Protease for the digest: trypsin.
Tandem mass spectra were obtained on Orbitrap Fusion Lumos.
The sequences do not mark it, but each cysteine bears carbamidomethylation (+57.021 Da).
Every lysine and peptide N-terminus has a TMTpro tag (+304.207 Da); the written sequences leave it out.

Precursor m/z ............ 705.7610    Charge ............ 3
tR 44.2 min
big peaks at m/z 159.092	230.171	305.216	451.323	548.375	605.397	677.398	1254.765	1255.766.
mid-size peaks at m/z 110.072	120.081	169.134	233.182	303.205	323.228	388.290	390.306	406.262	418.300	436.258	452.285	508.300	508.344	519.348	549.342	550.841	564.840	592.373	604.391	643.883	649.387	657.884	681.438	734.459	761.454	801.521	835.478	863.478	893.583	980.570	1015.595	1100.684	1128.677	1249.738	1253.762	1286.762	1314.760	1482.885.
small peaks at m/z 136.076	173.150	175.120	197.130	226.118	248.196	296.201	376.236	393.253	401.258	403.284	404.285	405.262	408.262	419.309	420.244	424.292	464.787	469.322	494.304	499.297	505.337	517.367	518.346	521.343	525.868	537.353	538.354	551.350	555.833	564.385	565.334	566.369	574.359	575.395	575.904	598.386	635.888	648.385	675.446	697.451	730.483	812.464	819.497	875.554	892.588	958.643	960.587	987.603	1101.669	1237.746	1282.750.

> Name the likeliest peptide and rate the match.
- DRGPVVSLWPVPGK | 0.99

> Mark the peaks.
451.323	y1
508.344	y2
605.397	y3
303.205	y3^2
801.521	y5
401.258	y5^2
987.603	y6
494.304	y6^2
1100.684	y7
550.841	y7^2
420.244	b1
464.787	b6^2
1015.595	b7
508.300	b7^2
1128.677	b8
564.840	b8^2
1314.760	b9
657.884	b9^2
761.454	y12-18^2
812.464	b5-17
499.297	b7-18^2
555.833	b8-18^2
1286.762	a9
296.201	int(PVV)
159.092	Imm-W
305.216	tag ion

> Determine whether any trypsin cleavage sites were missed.
1 skipped, after R2.

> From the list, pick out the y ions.
y1, y2, y3, y5, y6 and y7.